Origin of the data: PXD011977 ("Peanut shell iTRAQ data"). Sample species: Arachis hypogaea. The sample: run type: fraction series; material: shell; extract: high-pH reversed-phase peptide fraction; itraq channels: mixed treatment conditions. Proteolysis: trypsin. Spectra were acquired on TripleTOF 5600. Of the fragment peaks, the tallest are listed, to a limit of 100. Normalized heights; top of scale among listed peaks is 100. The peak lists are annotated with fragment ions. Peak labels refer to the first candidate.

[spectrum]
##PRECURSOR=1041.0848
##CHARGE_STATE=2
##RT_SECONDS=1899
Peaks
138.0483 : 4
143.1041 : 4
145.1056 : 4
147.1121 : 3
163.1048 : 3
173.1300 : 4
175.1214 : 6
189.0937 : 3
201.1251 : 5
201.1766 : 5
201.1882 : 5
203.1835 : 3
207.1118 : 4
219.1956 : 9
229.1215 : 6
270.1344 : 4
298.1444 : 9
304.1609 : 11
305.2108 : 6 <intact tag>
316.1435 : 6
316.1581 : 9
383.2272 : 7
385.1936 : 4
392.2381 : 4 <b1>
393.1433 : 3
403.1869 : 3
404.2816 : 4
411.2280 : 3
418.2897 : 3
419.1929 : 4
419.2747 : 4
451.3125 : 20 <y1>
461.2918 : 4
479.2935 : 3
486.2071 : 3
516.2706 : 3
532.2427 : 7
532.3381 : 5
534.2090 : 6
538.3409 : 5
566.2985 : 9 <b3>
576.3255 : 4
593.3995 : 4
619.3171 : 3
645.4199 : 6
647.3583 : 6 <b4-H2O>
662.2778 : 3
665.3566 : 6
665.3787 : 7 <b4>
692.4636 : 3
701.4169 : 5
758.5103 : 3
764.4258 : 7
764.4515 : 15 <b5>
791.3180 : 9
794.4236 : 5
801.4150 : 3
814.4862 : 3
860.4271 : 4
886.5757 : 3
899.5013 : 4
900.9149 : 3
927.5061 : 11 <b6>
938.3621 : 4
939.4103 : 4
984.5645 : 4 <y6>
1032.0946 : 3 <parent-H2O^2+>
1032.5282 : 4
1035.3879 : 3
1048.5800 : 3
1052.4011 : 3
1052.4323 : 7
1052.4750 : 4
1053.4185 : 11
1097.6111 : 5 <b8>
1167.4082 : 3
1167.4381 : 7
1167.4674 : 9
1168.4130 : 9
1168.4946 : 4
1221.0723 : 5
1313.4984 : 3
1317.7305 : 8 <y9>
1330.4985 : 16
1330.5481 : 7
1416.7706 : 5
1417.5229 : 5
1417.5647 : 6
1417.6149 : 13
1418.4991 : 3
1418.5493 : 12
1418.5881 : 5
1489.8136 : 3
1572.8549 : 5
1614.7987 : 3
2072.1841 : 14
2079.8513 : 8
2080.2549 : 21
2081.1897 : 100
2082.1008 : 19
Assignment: (itraq8)-SSSVVYIGFGSELK(itraq8) - fairly confident, 90%
PTMs: an iTRAQ 8-plex tag on the N-terminus and an iTRAQ 8-plex tag on K14
Chemical formula: C81[13C]14H153N21[15N]2O28
Calculated mass: 2080.1666 Da
Matched intensity: 14%
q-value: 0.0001
Measured neutral mass: 2080.155 Da